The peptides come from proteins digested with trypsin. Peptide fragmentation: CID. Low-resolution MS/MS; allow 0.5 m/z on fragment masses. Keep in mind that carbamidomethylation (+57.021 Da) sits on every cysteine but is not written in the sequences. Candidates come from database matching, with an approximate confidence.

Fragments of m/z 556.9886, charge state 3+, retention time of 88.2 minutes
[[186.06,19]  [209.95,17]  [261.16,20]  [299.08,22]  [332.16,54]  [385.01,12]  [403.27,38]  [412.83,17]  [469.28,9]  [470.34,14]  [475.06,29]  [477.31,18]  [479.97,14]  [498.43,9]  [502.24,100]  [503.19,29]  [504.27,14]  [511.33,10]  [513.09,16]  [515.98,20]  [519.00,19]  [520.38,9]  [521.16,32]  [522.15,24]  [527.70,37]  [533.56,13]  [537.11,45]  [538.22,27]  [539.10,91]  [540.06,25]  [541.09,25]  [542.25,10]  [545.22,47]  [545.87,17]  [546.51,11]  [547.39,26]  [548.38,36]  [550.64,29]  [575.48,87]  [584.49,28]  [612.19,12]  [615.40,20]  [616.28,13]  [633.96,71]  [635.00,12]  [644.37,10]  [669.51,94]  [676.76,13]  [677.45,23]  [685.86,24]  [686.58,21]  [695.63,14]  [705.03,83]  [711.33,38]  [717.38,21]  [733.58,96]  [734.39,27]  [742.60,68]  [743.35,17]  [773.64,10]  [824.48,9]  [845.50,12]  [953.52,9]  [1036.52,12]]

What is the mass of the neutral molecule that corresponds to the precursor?
The calculation (m/z − 1.00728) × 3 returns 1667.944 Da.

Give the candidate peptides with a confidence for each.
NAIELGLLETLVAAGGK - confident

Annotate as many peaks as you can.
261.16 is y(3); 332.16 is y(4); 403.27 is y(5); 502.24 is y(6); 615.40 is y(7); 845.50 is y(9); 479.97 is y(10)²⁺; 685.86 is y(14)²⁺; 742.60 is y(15)²⁺; 186.06 is b(2); 299.08 is b(3); 711.33 is b(7); 824.48 is b(8); 412.83 is b(8)²⁺; 953.52 is b(9); 477.31 is b(9)²⁺; 527.70 is b(10)²⁺; 584.49 is b(11)²⁺; 633.96 is b(12)²⁺; 669.51 is b(13)²⁺; 705.03 is b(14)²⁺; 733.58 is b(15)²⁺; 1036.52 is b(10)-H2O; 575.48 is b(11)-H2O²⁺; 503.19 is y(6)+i